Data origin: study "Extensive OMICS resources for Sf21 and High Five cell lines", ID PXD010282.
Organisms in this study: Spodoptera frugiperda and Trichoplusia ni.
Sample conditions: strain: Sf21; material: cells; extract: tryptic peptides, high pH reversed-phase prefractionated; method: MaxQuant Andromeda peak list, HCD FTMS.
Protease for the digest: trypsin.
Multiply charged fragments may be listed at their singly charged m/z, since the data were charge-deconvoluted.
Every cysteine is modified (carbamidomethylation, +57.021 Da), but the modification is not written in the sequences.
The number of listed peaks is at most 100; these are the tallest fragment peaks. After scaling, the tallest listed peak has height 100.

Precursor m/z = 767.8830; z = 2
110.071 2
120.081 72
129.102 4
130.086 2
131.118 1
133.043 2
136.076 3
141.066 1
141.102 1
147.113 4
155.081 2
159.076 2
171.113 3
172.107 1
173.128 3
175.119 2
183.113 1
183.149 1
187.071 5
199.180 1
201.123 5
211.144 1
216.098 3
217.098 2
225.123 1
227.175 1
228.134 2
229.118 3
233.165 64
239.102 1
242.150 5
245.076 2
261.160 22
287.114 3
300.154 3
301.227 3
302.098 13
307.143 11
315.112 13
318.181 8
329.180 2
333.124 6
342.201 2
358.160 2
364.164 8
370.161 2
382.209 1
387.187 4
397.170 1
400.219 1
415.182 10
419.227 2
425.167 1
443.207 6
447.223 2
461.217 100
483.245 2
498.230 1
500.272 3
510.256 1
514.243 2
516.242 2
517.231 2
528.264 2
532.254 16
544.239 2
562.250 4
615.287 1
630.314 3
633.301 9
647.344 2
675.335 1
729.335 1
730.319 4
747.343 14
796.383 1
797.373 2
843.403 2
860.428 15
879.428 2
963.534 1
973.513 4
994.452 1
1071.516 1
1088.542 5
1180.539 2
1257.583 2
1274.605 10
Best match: FLGEDILNTAPGCK
Posterior probability: 99%
Bonds covered: 12 of 13; Precursor neutral mass: 1533.751 Da
Explained peaks:
mz,ion
120.081,imm(F)
129.102,y1-18
130.086,y1-17
133.043,imm(C(cam))
147.113,y1
155.081,PG internal
159.076,GE-28 internal
171.113,LG internal
187.071,GE internal
199.180,IL-28 internal
201.123,DI-28 internal
216.098,NT internal
227.175,IL internal
228.134,LN internal
229.118,DI internal
233.165,a2
245.076,ED internal
261.160,b2
300.154,LGE internal
302.098,GED internal
307.143,y2
315.112,PGC internal
318.181,b3
329.180,LNT internal
342.201,DIL internal
358.160,EDI internal
364.164,y3
400.219,LNTA internal
415.182,LGED internal
419.227,a4
443.207,y4-18
447.223,b4
461.217,y4
532.254,y5
544.239,b5-18
562.250,b5
615.287,y6-18
633.301,y6
647.344,a6
675.335,b6
729.335,y7-18
730.319,y7-17
747.343,y7
843.403,y8-17
860.428,y8
973.513,y9
1071.516,y10-17
1088.542,y10
1257.583,y12-17
1274.605,y12